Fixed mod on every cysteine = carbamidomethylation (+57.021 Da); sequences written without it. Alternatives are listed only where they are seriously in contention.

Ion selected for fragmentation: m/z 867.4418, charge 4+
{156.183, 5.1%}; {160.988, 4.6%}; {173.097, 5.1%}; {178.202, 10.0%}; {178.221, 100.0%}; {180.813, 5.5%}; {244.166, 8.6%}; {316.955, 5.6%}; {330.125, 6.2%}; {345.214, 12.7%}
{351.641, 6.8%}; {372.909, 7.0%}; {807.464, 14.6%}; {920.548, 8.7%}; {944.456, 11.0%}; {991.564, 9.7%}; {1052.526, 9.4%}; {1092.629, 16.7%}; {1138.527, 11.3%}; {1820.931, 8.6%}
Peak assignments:
  244.166 y(2)+ +PK
  345.214 y(3)+ +T
  807.464 y(7)+
  920.548 y(8)+ +L
  1092.629 y(10)+ +TA
  944.456 b(7)+
  1138.527 b(19)++
Top hit: MK[+114.0429]DNDLLVSELYRDPAEDGVTALSVYLTPK - 90%
Molecular formula: C152H244N38O52S; Monoisotopic mass: 3465.7338 Da; Intensity explained: 31%; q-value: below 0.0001; Protein's organism: Homo sapiens; Precursor neutral mass: 3465.738 Da; Order taken from the database: M1-L7, V8-G19, T21-A22, S24-L27, P29-K30

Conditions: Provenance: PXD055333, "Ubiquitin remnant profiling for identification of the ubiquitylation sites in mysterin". The biological material was derived from Homo sapiens. Sample conditions: strain: HEK293T; material: cells; genotype: mysterin RING finger and ATPase mutant (H4014N/K2426A/K2775A) overexpression; extract: K-ε-GG ubiquitin remnant peptide enrichment. Peptides were generated by digestion with trypsin. Data were collected with HCD fragmentation on Orbitrap Fusion Lumos.